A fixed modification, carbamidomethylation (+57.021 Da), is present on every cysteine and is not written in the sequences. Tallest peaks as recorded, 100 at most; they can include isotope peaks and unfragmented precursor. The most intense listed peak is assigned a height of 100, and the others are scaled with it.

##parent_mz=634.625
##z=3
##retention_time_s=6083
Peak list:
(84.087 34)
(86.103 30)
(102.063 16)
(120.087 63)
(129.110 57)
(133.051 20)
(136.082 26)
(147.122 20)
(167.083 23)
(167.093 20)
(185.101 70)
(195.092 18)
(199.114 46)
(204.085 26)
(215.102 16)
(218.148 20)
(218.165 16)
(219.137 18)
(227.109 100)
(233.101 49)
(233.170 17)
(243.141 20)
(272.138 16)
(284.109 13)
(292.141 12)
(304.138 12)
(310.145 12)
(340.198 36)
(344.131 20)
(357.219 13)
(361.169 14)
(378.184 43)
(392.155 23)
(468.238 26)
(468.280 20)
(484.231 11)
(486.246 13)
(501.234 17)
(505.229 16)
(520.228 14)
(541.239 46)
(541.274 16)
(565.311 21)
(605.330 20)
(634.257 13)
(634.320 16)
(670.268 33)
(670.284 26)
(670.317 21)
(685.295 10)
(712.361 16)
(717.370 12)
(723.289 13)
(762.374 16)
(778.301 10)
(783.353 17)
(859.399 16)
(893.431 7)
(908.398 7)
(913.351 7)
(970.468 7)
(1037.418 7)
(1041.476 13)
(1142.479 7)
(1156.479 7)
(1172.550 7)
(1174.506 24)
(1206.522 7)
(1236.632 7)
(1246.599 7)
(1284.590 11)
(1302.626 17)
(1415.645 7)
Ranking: {"EIPEMKDEFLEYCAK": "moderate", "EMPEIKDEFLEYCAK": "very low"}
The evidence is split between these peptides.
Identified fragments (first sequence):
218.148,y2
378.184,y3
541.239,y4
670.284,y5
783.353,y6
1174.506,y9
1302.626,y10
243.141,b2
340.198,b3
1041.476,y8-H2O
1156.479,y9-H2O
1284.590,y10-H2O
1415.645,y11-H2O

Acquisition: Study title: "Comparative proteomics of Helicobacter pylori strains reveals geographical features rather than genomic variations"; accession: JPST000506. Sample conditions: organism: Helicobacter pylori. Protease used: trypsin.